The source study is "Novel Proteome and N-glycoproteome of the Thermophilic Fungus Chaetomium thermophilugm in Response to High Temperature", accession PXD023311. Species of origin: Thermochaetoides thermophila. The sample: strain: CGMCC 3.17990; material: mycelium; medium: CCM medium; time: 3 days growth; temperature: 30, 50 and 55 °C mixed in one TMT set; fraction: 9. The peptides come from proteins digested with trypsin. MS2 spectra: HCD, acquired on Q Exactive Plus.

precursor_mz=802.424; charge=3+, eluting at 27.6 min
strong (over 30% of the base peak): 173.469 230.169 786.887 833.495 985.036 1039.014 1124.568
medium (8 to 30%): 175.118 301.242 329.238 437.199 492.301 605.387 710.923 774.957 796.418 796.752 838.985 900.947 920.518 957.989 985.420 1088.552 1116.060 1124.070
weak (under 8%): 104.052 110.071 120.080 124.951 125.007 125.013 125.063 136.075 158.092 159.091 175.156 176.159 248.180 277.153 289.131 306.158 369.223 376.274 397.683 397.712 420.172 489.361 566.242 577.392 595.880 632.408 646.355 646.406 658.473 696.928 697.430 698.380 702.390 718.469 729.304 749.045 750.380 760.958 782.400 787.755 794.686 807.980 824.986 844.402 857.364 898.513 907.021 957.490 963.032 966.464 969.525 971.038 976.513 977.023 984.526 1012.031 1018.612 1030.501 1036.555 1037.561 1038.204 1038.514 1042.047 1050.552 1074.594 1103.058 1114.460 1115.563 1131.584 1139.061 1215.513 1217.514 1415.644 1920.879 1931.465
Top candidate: (+229.16)-VYLLDK(+229.16)TEQQYEMMR
Probability correct: 99%
Close rivals: n/a
Theoretical neutral mass: 2404.2536 Da
Intensity explained: 58%
Cleavages seen: 14 of 14
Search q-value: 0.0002
Protein's organism: Chaetomium thermophilum
Precursor neutral mass: 2404.250 Da
Order not fixed by the main ion series: none
Peak annotations: 175.12 y1 +R, 306.16 y2 +M, 437.20 y3 +M, 566.24 y4 +E, 729.30 y5 +Y, 857.36 y6 +Q, 985.42 y7 +Q, 1114.46 y8 +E, 1215.51 y9 +T, 786.89 y10²⁺ +K(+229.16), 844.40 y11²⁺ +D, 900.95 y12²⁺ +L, 957.49 y13²⁺ +L, 1039.01 y14²⁺ +Y, 329.24 b1 +(+229.16)-V, 492.30 b2 +Y, 605.39 b3 +L, 718.47 b4 +L, 833.50 b5 +D, 595.88 b6²⁺ +K(+229.16), 646.41 b7²⁺ +T, 710.92 b8²⁺ +E, 774.96 b9²⁺ +Q, 838.99 b10²⁺ +Q, 920.52 b11²⁺ +Y, 985.04 b12²⁺ +E, 1050.55 b13²⁺ +M, 158.09 y1-NH3, 289.13 y2-NH3, 420.17 y3-NH3, 1030.50 y14-NH3²⁺, 976.51 b12-NH3²⁺, 1042.05 b13-NH3²⁺, 301.24 a1, 577.39 a3, 796.42 precursor-H2O³⁺, 796.75 precursor-NH3³⁺, 277.15 int YL, 104.05 M immonium, 136.08 Y immonium, 230.17 tag ion, 957.99 y13²⁺ M+1, 977.02 b12-NH3²⁺ M+1